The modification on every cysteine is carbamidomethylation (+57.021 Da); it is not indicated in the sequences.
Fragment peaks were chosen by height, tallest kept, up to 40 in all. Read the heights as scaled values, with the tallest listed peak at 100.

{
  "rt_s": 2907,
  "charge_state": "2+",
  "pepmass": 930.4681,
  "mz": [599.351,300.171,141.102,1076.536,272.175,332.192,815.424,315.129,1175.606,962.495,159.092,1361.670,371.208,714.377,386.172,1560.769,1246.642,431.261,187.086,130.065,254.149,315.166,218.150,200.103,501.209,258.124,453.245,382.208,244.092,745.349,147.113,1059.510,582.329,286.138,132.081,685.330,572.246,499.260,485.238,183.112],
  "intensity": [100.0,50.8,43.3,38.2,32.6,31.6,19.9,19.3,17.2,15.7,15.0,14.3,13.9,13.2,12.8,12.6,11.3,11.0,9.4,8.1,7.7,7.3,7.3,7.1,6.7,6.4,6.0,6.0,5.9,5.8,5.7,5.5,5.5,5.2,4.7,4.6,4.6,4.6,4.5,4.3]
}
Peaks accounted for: 147.113 = y1, 159.092 = immonium W, 200.103 = internal-AQ, 218.150 = y2, 244.092 = internal-QD, 258.124 = internal-WA, 272.175 = a2, 286.138 = internal-DAV, 300.171 = b2, 315.129 = internal-AQD, 315.166 = y3-NH3, 332.192 = y3, 371.208 = b3, 382.208 = internal-PAVN, 431.261 = y4, 453.245 = internal-PAVNA, 501.209 = internal-WAQD, 582.329 = y6-NH3, 599.351 = y6, 685.330 = b6, 714.377 = y7, 815.424 = y8, 962.495 = y9, 1059.510 = y10-NH3, 1076.536 = y10, 1175.606 = y11, 1246.642 = y12, 1361.670 = y13, 1560.769 = y15
First choice: IWAQDAVNFTDPAVNAK
How sure: 99%
Alternatives: n/a
Modified residues: none | Theoretical neutral mass: 1858.9214 Da | Mass error: +0.2 ppm | Explained intensity: 82% | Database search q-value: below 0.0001 | Protein: beta-glucosidase (CCNA_03149, A0A0H3CBJ4) | Residues: 520-536 | Taxon: Caulobacter vibrioides | Measured neutral mass: 1858.922 Da

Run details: The specimen is from Caulobacter vibrioides. The study maps protein interaction partners of the cell-division regulator DipM and its autolysin targets in Caulobacter crescentus by crosslinking co-immunoprecipitation and mass spectrometry. These runs belong to the SdpA-FLAG bait experiment, in which the FLAG-tagged lytic transglycosylase SdpA is compared with an untagged SdpA control strain. Experimental condition: strain: NA1000 derivative; material: cells; extract: anti-FLAG co-immunoprecipitation after formaldehyde crosslinking. Digestion: trypsin. How were the spectra acquired? On Q Exactive Plus, using HCD.